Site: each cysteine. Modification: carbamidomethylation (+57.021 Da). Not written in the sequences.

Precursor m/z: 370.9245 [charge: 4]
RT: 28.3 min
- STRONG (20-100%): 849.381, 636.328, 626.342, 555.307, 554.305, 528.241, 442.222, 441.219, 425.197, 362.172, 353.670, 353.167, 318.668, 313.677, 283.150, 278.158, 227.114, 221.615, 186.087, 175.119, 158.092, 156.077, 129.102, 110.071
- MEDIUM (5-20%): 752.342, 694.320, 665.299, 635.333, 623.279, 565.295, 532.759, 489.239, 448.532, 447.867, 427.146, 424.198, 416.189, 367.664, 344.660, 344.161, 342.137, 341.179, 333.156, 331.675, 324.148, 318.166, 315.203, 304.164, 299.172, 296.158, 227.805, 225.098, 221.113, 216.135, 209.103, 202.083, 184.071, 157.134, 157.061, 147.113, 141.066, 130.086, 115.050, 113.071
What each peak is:
| m/z | ion |
|---|---|
| 156.077 | y1 |
| 227.114 | y2 |
| 342.137 | y3 |
| 528.241 | y5 |
| 665.299 | y6 |
| 333.156 | y6(2+) |
| 752.342 | y7 |
| 849.381 | y8 |
| 425.197 | y8(2+) |
| 489.239 | y9(2+) |
| 532.759 | y10(2+) |
| 202.083 | b2 |
| 209.103 | y2-18 |
| 324.148 | y6-18(2+) |
| 367.664 | y7-18(2+) |
| 416.189 | y8-18(2+) |
| 184.071 | b2-18 |
| 623.279 | int PSHSVD |
| 110.071 | Imm-H |
What it could be:
#1 SNNTSKPSHSVDAH (confidence 0.99)
Modified residues: none; Calculated monoisotopic mass: 1479.6702 Da; Intensity explained: 29%; Backbone bonds with an ion: 10 of 13; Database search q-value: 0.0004; Protein match: Histone-binding protein RBBP4 (Rbbp4, Q60972); Protein's organism: Mus musculus; Observed mass: 1479.669 Da; Cleavage: one end was not made by the enzyme

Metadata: Species sampled: Mus musculus. Peptides were produced with trypsin as the protease. MS instrument: Orbitrap Exploris 480 | fragmentation: HCD.